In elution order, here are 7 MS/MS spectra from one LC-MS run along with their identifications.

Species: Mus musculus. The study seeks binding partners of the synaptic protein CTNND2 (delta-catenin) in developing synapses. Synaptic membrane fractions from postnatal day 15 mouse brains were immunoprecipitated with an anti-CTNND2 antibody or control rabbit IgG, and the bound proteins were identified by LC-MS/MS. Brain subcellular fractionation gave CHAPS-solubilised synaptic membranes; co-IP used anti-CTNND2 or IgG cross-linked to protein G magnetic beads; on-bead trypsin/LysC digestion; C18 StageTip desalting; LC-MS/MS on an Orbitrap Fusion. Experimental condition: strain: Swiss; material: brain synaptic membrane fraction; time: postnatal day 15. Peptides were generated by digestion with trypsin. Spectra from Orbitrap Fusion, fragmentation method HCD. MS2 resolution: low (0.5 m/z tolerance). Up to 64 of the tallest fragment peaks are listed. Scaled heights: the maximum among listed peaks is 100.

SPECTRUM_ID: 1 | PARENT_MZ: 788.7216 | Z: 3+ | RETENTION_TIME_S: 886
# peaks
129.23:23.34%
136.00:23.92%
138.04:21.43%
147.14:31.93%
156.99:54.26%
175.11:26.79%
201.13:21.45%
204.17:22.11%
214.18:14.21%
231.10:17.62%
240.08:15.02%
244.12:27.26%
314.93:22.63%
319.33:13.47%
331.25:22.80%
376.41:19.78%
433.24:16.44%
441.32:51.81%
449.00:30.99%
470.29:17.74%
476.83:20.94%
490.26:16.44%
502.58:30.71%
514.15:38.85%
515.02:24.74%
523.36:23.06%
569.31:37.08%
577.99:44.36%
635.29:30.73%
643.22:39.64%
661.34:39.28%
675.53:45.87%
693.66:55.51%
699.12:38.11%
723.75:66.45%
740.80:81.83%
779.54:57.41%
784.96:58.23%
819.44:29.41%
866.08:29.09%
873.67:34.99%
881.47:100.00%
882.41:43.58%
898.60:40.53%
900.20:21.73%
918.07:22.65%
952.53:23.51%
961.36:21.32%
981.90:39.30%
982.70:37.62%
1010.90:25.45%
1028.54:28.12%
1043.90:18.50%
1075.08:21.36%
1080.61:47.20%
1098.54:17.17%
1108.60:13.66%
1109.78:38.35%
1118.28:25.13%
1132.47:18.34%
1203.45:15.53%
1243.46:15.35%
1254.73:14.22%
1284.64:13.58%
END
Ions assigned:
ion	m/z
y1 +K	147.14
y8	881.47
y9 +A	952.53
y9(2+)	476.83
y11 +GA	1080.61
y21(2+)	1118.28
b7	898.60
b9 +EA	1098.54
b11 +GE	1284.64
b11(2+)	643.22
b18(2+)	981.90
b21(2+) +PSA	1109.78
y2-17	201.13
b2-18	240.08
y8 13C	882.41
Leading candidate: EQVRQEQEAGEGAAPPREPSAK
Reliability: high
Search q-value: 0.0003
Protein: F-box only protein 31 (Fbxo31, Q3TQF0)
Precursor neutral mass: 2363.143 Da
Residues whose order the peaks leave open: Q2-Q7, E8-A9, G10-E11, G12-A13, P15-E18, P19-A21

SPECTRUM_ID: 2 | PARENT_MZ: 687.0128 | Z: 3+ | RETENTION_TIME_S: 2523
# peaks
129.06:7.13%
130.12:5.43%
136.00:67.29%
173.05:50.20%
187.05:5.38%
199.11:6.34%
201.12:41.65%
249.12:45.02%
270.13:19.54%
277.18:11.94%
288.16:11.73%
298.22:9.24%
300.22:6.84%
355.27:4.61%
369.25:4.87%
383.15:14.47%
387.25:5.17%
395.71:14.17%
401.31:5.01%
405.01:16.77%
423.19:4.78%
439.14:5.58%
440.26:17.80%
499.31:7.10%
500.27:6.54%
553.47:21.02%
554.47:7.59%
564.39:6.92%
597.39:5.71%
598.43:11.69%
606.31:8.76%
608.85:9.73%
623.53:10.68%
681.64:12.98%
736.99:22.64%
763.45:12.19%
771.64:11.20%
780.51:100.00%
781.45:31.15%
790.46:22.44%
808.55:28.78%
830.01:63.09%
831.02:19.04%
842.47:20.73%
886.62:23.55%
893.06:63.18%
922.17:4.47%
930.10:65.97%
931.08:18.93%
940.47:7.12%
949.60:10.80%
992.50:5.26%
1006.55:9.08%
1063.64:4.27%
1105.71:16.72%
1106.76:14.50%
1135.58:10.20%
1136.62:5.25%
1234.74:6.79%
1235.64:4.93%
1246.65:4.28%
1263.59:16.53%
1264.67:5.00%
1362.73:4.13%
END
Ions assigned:
ion	m/z
y4	440.26
y9	940.47
y11(2+) +RD	606.31
y14(2+) +SSS	736.99
y15(2+) +S	780.51
y16(2+) +V	830.01
y17(2+) +L	886.62
y18(2+) +S	930.10
b2 +SL	201.12
b3 +S	288.16
b4 +L	401.31
y4-17	423.19
y8-18	808.55
y11-18(2+)	597.39
y15-18(2+)	771.64
b3-18	270.13
b4-18	383.15
a2	173.05
Leading candidate: SLSLVSSSSRDNPGTMPAPR
Reliability: high
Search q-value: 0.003
Protein: Vacuolar protein sorting 13D (Vps13d, B1ART2)
Precursor neutral mass: 2058.017 Da
Residues whose order the peaks leave open: S1-L2, R10-D11, N12-M16, P17-R20

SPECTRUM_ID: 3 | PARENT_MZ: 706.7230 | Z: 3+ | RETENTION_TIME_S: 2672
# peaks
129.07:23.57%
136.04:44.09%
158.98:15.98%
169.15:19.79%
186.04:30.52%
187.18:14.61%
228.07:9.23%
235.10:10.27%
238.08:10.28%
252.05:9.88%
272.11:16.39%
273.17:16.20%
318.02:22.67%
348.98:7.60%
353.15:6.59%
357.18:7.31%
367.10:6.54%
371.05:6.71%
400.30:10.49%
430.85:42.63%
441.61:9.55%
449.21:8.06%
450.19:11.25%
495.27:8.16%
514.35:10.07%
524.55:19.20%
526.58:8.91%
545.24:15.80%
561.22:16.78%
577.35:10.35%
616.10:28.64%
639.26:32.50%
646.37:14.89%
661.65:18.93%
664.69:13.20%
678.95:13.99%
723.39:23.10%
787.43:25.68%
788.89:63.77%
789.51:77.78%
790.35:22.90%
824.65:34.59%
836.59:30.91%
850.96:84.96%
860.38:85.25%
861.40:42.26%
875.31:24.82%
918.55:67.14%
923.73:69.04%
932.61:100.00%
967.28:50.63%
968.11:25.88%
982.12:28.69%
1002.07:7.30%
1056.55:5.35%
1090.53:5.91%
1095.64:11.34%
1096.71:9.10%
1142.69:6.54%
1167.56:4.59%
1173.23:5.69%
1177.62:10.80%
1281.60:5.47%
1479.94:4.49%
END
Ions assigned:
ion	m/z
y4	400.30
y15	1479.94
y16(2+) +P	788.89
y16(3+)	526.58
y17(2+) +A	824.65
y18(2+) +T	875.31
y19(2+) +P	923.73
y19(3+)	616.10
y20(2+) +S	967.28
b2 +GQ	186.04
b7	639.26
b14(2+)	661.65
b18(2+)	860.38
y1-18	129.07
y2-18	228.07
y5-18	495.27
b2-17	169.15
b4-17	353.15
b18-18(2+)	850.96
a6	514.35
Leading candidate: GQSPTAPGPTKDQGAVLLGPVK
Reliability: high
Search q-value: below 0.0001
Protein: Microtubule-associated protein 6 (Map6, Q7TSJ2)
Precursor neutral mass: 2117.147 Da
Residues whose order the peaks leave open: G1-Q2, G8-G14, A15-L18, G19-K22

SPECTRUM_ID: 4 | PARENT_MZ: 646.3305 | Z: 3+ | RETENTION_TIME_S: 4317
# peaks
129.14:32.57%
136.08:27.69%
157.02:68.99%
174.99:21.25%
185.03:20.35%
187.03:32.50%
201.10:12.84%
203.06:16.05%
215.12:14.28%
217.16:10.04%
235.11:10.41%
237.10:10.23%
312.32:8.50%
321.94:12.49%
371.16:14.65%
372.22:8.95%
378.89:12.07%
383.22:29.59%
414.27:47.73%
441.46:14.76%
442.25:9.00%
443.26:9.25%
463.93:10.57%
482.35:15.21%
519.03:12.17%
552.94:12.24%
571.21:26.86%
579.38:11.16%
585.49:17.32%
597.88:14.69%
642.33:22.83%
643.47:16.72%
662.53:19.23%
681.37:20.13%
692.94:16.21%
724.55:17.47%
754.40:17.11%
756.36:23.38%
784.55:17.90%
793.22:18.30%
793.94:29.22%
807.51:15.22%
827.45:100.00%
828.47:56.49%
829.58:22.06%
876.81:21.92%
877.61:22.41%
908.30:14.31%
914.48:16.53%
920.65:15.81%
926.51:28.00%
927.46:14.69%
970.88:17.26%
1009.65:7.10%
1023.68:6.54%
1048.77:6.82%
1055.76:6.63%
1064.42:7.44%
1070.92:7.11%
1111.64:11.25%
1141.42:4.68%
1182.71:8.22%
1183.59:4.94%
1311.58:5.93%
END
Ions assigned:
ion	m/z
y3 +HVK	383.22
y4 +V	482.35
y6 +EI	724.55
y7 +C	827.45
y8 +V	926.51
y8(2+)	463.93
y10 +NA	1111.64
y11 +A	1182.71
y12 +E	1311.58
y16(3+)	552.94
y17(2+) +P	876.81
b2 +AL	185.03
y1-18	129.14
a2	157.02
y8 13C	927.46
y11 13C	1183.59
Leading candidate: ALPSADAEANAVCEIVHVK
Reliability: very high
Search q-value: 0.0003
Protein: Rho guanine nucleotide exchange factor TIAM1 (Tiam1, Q60610)
Precursor neutral mass: 1935.970 Da
Residues whose order the peaks leave open: A1-L2, S4-A7, N10-A11, E14-I15, H17-K19

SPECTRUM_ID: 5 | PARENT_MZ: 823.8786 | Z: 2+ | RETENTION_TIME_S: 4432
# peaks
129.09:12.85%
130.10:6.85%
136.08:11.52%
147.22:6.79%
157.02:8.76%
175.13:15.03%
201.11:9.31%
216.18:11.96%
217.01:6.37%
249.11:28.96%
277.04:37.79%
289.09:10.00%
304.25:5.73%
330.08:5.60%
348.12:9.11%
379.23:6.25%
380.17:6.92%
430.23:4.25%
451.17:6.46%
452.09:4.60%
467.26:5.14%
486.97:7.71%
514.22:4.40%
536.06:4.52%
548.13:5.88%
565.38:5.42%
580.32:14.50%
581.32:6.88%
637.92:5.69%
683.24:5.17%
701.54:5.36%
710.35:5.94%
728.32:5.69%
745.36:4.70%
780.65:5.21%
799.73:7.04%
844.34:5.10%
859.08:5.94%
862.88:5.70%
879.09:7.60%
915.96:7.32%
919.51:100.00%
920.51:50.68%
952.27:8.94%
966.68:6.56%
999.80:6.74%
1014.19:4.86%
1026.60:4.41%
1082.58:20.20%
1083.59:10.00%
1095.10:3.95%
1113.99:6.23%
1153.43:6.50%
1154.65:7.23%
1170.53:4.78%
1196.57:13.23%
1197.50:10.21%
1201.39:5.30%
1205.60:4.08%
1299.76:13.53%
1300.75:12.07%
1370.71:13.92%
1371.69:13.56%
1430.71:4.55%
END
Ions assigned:
ion	m/z
y1 +R	175.13
y2 +E	304.25
y3 +Y	467.26
y4 +L	580.32
y7 +PLE	919.51
y8 +Y	1082.58
y9 +N	1196.57
y10 +C	1299.76
y11 +A	1370.71
b2 +FE	277.04
b3 +A	348.12
b4 +C	451.17
b6 +NY	728.32
y1-18	157.02
b3-18	330.08
b5-17	548.13
b6-18	710.35
a2	249.11
imm Y	136.08
y4 13C	581.32
y7 13C	920.51
y8 13C	1083.59
y9 13C	1197.50
y10 13C	1300.75
y11 13C	1371.69
Leading candidate: FEACNYPLELYER
Reliability: very high
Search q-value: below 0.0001
Protein: Protein kinase C gamma type (Prkcg, P63318)
Precursor neutral mass: 1645.743 Da
Residues whose order the peaks leave open: F1-E2, P7-E9

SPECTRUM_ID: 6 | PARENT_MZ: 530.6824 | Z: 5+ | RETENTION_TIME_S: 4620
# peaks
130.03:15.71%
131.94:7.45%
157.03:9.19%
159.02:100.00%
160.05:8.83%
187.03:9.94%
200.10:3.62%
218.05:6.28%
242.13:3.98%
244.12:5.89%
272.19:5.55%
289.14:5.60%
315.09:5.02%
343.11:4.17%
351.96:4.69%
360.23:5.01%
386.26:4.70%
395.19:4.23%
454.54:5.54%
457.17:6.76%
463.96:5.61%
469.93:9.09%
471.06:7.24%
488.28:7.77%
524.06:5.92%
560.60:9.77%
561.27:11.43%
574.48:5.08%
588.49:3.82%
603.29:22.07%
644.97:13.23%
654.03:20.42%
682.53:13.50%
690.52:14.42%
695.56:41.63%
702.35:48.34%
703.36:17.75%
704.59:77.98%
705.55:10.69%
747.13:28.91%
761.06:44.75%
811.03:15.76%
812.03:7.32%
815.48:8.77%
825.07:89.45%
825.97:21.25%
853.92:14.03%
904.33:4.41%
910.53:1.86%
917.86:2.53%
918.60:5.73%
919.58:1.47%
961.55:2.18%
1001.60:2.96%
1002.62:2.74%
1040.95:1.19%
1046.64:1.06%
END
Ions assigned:
ion	m/z
y2 +AK	218.05
y3 +A	289.14
y4 +A	360.23
y5 +Q	488.28
y6 +D	603.29
y7 +V	702.35
y8 +I	815.48
y9 +W	1001.60
b3 +THR	395.19
b9(2+)	561.27
b11(2+) +EG	654.03
b12(2+) +T	704.59
b12(3+)	469.93
b13(2+) +I	761.06
b14(2+) +Q	825.07
b15(2+) +W	917.86
y1-17	130.03
y2-18	200.10
y3-17	272.19
b11-18(2+)	644.97
b12-18(2+)	695.56
imm W	159.02
y7 13C	703.36
Leading candidate: THRPFPRLDEGTIQWIVDQAAAK
Reliability: very high
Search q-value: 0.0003
Protein: Myotubularin-related protein 5 (Sbf1, Q6ZPE2)
Precursor neutral mass: 2648.376 Da
Residues whose order the peaks leave open: T1-R3, P4-D9, E10-G11, A22-K23

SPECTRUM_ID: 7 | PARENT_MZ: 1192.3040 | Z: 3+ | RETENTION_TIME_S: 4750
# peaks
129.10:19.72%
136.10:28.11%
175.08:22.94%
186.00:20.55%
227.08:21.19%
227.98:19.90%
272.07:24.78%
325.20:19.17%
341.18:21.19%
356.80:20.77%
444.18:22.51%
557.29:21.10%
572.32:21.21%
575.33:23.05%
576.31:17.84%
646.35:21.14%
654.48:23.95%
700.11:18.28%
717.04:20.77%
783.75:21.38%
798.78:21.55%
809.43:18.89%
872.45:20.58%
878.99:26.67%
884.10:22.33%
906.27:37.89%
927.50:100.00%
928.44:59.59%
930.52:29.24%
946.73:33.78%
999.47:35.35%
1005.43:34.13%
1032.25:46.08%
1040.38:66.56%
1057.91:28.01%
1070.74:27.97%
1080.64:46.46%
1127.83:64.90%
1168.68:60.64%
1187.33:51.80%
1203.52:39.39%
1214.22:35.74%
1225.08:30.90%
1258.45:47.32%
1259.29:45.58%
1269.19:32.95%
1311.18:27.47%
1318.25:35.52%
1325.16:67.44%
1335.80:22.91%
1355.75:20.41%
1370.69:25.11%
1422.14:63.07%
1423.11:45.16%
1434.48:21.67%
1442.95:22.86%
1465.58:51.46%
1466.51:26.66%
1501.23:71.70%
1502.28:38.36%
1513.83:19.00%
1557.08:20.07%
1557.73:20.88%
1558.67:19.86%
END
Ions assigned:
ion	m/z
y8	927.50
y9 +L	1040.38
y10 +S	1127.83
y12 +DI	1355.75
y13 +S	1442.95
y14 +A	1513.83
y17(2+) +PSI	906.27
y19(2+) +PT	1005.43
y27(2+)	1422.14
y29(2+) +AS	1501.23
y30(2+) +L	1557.73
b6	575.33
b16(2+)	783.75
b25(2+)	1225.08
b27(2+) +SL	1325.16
b5-18	444.18
b6-18	557.29
y1 or b2	175.08
y5 or b7	646.35
y28(2+) or b30(2+)	1465.58
y8 13C	928.44
Leading candidate: SSSSLLASPSHIAAKEPTPSIASDISLPIATQELR
Reliability: high
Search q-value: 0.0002
Protein: Extended synaptotagmin-2 (Esyt2, Q3TZZ7)
Precursor neutral mass: 3573.890 Da
Residues whose order the peaks leave open: S1-L5, A7-S8, P9-E16, P17-T18, P19-I21, D24-I25, P28-R35